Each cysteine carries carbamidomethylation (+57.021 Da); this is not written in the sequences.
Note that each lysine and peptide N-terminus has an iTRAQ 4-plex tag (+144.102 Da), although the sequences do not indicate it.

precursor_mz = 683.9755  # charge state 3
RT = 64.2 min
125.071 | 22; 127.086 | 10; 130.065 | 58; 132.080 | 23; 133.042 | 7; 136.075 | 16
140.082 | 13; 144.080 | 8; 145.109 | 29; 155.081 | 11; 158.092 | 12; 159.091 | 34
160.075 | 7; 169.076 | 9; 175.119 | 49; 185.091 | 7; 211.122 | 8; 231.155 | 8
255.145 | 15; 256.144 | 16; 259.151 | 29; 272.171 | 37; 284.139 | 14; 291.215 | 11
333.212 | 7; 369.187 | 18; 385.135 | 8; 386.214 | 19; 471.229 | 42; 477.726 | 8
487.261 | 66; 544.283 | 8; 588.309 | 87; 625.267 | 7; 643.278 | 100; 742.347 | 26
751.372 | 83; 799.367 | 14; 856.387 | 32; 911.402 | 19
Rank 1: NPDGDVGGPWCYTTNPR (near certain, 99%)
Modified residues: only the fixed ones; Intensity explained: 81%; Bonds covered: 13 of 16; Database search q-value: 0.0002; From protein: Plasminogen (PLG, P00747); Taxon: Homo sapiens
Fragment assignments: 127.09 (int(GP-CO)), 133.04 (Imm-C(cam)), 136.08 (Imm-Y), 145.11 (whole tag), 155.08 (int(GP)), 158.09 (y1-NH3), 159.09 (Imm-W), 175.12 (y1), 231.16 (a1), 255.15 (y2-NH3), 256.14 (int(PW-CO)), 259.15 (b1), 272.17 (y2), 284.14 (int(PW)), 369.19 (y3-NH3), 385.14 (int(PDGD)), 386.21 (y3), 471.23 (b3), 487.26 (y4), 588.31 (y5), 625.27 (b5-H2O), 643.28 (b5), 742.35 (b6), 751.37 (y6), 799.37 (b7), 856.39 (b8), 911.40 (y7)

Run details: The analysed material came from Homo sapiens. Pooled tissue disrupted in liquid nitrogen, lysed in 0.5% SDS/100 mM TEAB, BCA assay; serum pooled and depleted with MARS-14 column; iTRAQ labelling; LC-MS/MS on LTQ Orbitrap. Experimental condition: material: brain vessel tissue; groups in itraq mix: control and three intracranial aneurysm subgroups (pooled). The digest was prepared with trypsin. For these measurements the instrument was LTQ Orbitrap and fragmentation was done by HCD.